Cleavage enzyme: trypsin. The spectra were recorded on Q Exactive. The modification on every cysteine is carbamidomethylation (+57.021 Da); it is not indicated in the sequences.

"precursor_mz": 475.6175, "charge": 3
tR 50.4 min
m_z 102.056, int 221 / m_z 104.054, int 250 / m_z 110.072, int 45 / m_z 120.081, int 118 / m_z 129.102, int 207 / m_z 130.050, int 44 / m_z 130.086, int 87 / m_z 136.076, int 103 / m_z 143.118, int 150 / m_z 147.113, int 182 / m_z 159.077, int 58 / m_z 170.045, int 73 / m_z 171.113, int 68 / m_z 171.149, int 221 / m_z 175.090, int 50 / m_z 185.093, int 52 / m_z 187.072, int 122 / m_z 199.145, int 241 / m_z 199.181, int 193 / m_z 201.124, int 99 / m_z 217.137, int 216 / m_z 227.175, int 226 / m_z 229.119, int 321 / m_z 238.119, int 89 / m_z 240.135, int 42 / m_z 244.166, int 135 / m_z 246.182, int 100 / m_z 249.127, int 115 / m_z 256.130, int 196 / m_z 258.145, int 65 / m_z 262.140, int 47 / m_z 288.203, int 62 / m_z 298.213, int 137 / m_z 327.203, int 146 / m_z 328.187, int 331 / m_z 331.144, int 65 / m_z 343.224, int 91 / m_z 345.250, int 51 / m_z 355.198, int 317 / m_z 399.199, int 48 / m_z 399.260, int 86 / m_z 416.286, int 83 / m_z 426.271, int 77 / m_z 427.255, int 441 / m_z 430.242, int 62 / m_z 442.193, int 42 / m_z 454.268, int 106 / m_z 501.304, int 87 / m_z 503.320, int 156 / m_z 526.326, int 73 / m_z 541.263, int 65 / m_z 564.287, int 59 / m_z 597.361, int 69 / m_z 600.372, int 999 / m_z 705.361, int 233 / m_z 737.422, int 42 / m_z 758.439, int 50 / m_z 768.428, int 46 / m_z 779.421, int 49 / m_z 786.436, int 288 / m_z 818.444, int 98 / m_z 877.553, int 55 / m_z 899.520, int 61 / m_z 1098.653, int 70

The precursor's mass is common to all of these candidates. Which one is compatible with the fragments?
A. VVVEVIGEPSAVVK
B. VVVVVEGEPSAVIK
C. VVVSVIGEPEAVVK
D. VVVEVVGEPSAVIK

Which one? A, VVVEVIGEPSAVVK. The matched b and y ions number 12 for A, 3 for B, 6 for C and 6 for D.

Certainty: 99%
Matched peaks:
147.113	y1
246.182	y2
345.250	y3
416.286	y4
503.320	y5
600.372	y6
786.436	y8
899.520	y9
199.145	b2
298.213	b3
427.255	b4
526.326	b5
129.102	y1-H2O
130.086	y1-NH3
399.260	y4-NH3
768.428	y8-H2O
171.149	a2
238.119	internal-PSA-H2O
240.135	internal-SAV-H2O
256.130	internal-PSA
258.145	internal-SAV
328.187	internal-VVE
355.198	internal-PSAV
454.268	internal-PSAVV
102.056	immonium E
Probable second peptide in the scan: LIAQMPFGGIIKEPEKK, 4+, precursor 475.53. Ions: b2 227.175, b4 426.271, y4 501.304, y6 758.439, y10 1098.653